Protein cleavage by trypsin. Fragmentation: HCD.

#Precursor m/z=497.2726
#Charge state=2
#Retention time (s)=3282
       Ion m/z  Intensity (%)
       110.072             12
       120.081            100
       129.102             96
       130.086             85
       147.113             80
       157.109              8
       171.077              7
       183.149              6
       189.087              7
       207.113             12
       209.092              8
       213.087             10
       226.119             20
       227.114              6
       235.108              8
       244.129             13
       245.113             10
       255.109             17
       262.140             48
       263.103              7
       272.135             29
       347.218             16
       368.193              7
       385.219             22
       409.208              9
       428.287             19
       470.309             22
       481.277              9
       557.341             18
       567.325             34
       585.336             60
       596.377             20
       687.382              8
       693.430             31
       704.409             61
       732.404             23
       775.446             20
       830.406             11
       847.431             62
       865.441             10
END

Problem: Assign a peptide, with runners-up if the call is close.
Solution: {"RDILSFDK": "confident"}

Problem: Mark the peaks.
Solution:
| m/z | ion |
|---|---|
| 120.081 | imm F |
| 129.102 | y1-H2O |
| 130.086 | y1-NH3 |
| 147.113 | y1 |
| 847.431 | b7 |
| 704.409 | a6 |
| 585.336 | b5 |
| 262.140 | y2 |
| 567.325 | b5-H2O |
| 272.135 | b2 |
| 732.404 | b6 |
| 385.219 | b3 |
| 557.341 | a5 |
| 255.109 | b2-NH3 |
| 244.129 | y2-H2O |
| 207.113 | int. SF-CO |
| 830.406 | b7-NH3 |
| 245.113 | y2-NH3 |
| 481.277 | b4-NH3 |
| 409.208 | y3 |
| 235.108 | int. SF |
| 263.103 | int. FD |
| 368.193 | b3-NH3 |

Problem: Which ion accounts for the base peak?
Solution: The peak at m/z 120.081 comes from imm F, that is, the immonium ion of phenylalanine.

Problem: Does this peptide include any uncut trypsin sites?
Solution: The count is 1, after R1.